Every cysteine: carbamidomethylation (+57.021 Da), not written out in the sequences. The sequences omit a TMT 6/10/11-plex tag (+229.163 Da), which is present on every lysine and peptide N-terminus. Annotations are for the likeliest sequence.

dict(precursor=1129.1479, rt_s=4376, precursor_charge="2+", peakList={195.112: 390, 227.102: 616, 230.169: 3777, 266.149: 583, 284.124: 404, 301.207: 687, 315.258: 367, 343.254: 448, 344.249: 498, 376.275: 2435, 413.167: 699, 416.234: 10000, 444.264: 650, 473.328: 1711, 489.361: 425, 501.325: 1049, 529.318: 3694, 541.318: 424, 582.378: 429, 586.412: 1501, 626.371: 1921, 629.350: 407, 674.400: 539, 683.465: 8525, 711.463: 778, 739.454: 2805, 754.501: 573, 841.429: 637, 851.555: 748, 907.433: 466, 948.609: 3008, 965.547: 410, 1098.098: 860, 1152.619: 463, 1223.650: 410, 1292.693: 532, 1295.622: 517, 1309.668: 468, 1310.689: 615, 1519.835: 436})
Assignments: 376.275 y1, 489.361 y2, 586.412 y3, 683.465 y4, 754.501 y5, 851.555 y6, 948.609 y7, 301.207 b1, 416.234 b2, 529.318 b3, 626.371 b4, 739.454 b5, 965.547 b7, 501.325 a3, 711.463 a5, 195.112 internal-PP, 227.102 internal-PE, 266.149 internal-PPA, 284.124 internal-PEG, 413.167 internal-PEGE, 230.169 whole tag
Peptide candidates:
1. ADIPLPEGEASPPAPPLK [99%]
Mods: only the fixed ones | Explained intensity: 81% | Backbone bonds with an ion: 13 of 17 | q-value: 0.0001 | Stretches of unproven order: P6-E7, G8-S11

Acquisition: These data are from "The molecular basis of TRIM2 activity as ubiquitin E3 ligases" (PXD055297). Species listed for the study: Homo sapiens and Mus musculus. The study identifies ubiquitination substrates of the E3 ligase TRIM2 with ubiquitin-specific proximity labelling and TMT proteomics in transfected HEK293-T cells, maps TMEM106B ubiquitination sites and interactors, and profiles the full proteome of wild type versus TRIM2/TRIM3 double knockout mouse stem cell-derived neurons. Recorded for this sample: method: TMT isobaric labelling, high pH reversed-phase fractionation, nanoLC-MS/MS DDA; fraction: fraction 11. Cleaved with trypsin. Dissociation method: HCD.